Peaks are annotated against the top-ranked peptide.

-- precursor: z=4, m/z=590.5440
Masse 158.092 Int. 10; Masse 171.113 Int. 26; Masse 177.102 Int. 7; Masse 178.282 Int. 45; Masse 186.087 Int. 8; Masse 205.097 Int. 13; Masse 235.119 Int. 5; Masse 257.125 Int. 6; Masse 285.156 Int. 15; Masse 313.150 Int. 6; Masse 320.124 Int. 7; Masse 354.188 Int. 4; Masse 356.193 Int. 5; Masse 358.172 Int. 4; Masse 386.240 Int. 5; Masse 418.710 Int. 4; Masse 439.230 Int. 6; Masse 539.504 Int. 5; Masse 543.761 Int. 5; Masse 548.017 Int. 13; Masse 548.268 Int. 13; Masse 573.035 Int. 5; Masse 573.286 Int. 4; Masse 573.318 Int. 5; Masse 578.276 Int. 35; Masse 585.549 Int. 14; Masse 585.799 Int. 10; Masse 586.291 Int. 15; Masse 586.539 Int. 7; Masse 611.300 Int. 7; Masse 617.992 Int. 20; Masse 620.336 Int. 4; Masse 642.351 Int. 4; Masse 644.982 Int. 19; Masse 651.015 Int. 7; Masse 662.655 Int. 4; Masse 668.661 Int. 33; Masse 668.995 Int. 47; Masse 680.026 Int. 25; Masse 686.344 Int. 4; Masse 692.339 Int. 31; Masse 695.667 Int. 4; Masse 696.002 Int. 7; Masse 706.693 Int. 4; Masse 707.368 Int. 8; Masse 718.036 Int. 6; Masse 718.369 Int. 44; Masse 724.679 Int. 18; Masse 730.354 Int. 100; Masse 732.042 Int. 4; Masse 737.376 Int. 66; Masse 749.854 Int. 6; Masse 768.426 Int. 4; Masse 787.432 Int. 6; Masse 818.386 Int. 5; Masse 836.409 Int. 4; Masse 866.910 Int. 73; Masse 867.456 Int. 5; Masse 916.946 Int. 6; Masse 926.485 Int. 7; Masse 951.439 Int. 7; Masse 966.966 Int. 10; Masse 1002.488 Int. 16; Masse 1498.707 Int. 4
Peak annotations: 620.336 y5, 707.368 y6 +S, 354.188 y6++, 836.409 y7 +E, 418.710 y7++, 951.439 y8 +D, 1498.707 y13, 749.854 y13++, 818.386 y14++ +H, 866.910 y15++ +P, 578.276 y15+++, 611.300 y16+++ +V, 966.966 y17++ +T, 644.982 y17+++, 1002.488 y18++ +A, 668.661 y18+++, 692.339 y19+++ +A, 730.354 y20+++ +N, 548.017 y20++++, 171.113 b2 +AV, 285.156 b3 +N, 356.193 b4 +A, 586.291 prec-NH3++++, 158.092 internal NA-CO, 186.087 internal NA, 235.119 internal PH, 257.125 internal NAA, 358.172 internal NAAT, 548.268 y20++++ M+1, 586.539 prec-NH3++++ M+1, 668.995 y18+++ M+1
Interpretation: AVNAATVPHVDGYIDESTESRK - 98%
PTMs: none
Chemical formula: C100H159N29O37
Monoisotopic mass: 2358.1452 Da
Mass error: +0.7 ppm
Explained intensity: 59%
Cleavages seen: 12 of 21
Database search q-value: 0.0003
From protein: Putative mannose-6-phosphate isomerase YvyI (yvyI, P39841)
Location: 214-235
Taxon: Bacillus subtilis
Neutral mass: 2358.147 Da
Residues whose order the peaks leave open: A1-V2, V10-I14, T18-K22

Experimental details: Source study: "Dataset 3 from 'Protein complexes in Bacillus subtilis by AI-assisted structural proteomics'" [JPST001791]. Sample: Bacillus subtilis subsp. subtilis str. 168. The sample: strain: 168; material: cells, soluble proteome; treatment: in-cell crosslinking with DSSO; extract: crosslinked peptides enriched by cation exchange and size exclusion chromatography. Proteins were subjected to digestion with trypsin. The instrument used was Orbitrap Fusion Lumos.